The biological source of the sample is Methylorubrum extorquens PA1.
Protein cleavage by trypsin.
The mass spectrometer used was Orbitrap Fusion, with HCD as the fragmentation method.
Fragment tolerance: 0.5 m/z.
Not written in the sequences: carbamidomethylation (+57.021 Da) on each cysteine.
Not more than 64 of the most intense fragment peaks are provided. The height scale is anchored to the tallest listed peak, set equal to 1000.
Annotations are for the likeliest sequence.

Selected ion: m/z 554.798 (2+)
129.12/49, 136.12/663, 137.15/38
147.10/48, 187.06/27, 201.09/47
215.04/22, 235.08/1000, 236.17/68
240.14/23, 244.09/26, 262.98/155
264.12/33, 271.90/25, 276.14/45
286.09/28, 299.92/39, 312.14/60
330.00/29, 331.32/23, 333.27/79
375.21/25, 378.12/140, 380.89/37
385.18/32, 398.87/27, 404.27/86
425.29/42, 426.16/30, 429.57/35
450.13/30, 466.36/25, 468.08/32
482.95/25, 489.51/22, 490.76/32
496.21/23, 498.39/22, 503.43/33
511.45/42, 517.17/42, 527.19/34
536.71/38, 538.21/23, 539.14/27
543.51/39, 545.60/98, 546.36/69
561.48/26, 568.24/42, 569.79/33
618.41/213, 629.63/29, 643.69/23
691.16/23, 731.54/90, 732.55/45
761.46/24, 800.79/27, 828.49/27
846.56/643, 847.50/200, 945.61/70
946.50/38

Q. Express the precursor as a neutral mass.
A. 1107.581 Da, from (m/z − 1.00728) × 2.

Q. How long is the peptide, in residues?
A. A total of 10 residues.

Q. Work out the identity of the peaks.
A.
- y1, 147.10
- y2, 276.14
- y3, 333.27
- y4, 404.27
- y6, 618.41
- y7, 731.54
- y8, 846.56
- y9, 945.61
- b2, 262.98
- b3, 378.12
- y1-H2O, 129.12
- y8-H2O, 828.49
- a2, 235.08
- prec-H2O 2+, 545.60
- y7 M+1, 732.55
- y8 M+1, 847.50
- y9 M+1, 946.50

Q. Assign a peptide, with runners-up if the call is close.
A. YVDLTIAGEK
Chance of being right: 0.99

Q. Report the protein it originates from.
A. Uncharacterized protein (TK0001_3013, A0A2N9AQH5), residues 157 to 166; the same sequence is also encoded elsewhere (other genes: 1).

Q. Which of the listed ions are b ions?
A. b2 and b3.